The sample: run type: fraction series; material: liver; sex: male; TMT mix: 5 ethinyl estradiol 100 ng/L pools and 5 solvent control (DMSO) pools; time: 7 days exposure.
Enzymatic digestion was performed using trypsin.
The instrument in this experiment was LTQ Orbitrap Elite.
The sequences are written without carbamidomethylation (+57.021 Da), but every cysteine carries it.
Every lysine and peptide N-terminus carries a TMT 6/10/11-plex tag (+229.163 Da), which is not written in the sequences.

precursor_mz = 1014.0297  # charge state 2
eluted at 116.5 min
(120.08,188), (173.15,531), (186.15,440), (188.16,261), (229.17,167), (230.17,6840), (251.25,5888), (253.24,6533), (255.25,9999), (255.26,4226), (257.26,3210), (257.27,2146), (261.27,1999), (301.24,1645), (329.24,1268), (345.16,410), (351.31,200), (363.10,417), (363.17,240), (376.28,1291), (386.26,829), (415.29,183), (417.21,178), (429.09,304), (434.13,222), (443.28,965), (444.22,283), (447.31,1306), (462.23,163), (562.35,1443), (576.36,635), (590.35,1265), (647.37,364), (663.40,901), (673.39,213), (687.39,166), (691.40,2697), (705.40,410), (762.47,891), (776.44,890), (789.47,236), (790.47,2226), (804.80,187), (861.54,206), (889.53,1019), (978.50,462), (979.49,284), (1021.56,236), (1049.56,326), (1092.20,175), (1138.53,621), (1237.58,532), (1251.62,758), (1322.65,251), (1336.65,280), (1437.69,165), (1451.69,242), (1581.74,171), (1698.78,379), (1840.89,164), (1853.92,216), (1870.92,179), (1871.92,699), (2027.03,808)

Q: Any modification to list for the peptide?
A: No, none to report.

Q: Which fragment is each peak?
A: y1 +K (376.28); y2 +A (447.31); y3 +E (576.36); y4 +E (705.40); y5 +A (776.44); y7 +SD (978.50); y8 +C (1138.53); y9 +V (1237.58); y10 +V (1336.65); b1 +V (329.24); b2 +G (386.26); b3 +G (443.28); b4 +F (590.35); b5 +T (691.40); b6 +V (790.47); b7 +V (889.53); b8 +C (1049.56); b10 +SD (1251.62); b11 +A (1322.65); b12 +E (1451.69); y4-18 (687.39); b5-18 (673.39); a1 (301.24); a3 (415.29); a4 (562.35); a5 (663.40); a6 (762.47); a7 (861.54); a8 (1021.56); internal CSD (363.10); internal GGFT (363.17); internal CSDA (434.13); imm. F (120.08); cleaved tag (230.17)

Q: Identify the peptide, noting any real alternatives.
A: VGGFTVVCSDAEEAK - confident

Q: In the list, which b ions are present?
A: b1, b2, b3, b4, b5, b6, b7, b8, b10, b11 and b12.

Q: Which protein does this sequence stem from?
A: Aspartate aminotransferase (A0A3Q2FD41), residues 286 to 300.